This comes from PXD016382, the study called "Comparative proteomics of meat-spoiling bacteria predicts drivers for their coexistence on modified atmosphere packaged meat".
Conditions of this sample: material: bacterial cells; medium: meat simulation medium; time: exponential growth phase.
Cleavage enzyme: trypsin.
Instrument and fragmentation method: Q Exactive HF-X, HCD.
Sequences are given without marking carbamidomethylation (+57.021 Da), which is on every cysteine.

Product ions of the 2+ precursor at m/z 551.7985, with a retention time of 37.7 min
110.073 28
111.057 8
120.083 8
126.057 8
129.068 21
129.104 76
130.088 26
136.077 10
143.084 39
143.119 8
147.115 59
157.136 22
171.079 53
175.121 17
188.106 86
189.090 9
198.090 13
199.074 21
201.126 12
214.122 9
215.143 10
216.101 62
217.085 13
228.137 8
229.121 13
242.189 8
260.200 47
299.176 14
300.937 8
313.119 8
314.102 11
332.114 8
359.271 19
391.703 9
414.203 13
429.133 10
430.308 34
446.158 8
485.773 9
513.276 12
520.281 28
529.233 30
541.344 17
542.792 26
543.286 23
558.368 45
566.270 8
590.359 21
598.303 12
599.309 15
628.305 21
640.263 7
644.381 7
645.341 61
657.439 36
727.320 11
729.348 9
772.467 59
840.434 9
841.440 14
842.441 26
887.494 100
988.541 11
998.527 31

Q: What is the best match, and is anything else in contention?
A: NTDDVQAVIK (very high, 99%)

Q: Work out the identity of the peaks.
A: y1 147.12 | y2 260.20 | y3 359.27 | y4 430.31 | y5 558.37 | y6 657.44 | y7 772.47 | y8 887.49 | y9 988.54 | b2 216.10 | b4 446.16 | y1-H2O 129.10 | y1-NH3 130.09 | y2-H2O 242.19 | y5-NH3 541.34 | y9-H2O(2+) 485.77 | b2-H2O 198.09 | b2-NH3 199.07 | b3-H2O 313.12 | b3-NH3 314.10 | b4-NH3 429.13 | a2 188.11 | p-H2O(2+) 542.79 | p-NH3(2+) 543.29 | internal TD-CO 189.09 | internal TD 217.09 | internal VQ 228.14 | internal VQA 299.18 | internal TDD 332.11 | internal DVQA 414.20

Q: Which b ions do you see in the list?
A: b2 and b4.

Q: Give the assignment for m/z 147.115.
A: At m/z 147.115 the ion is y1, which denotes the last residue (K), charge 1+.

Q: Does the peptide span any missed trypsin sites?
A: No.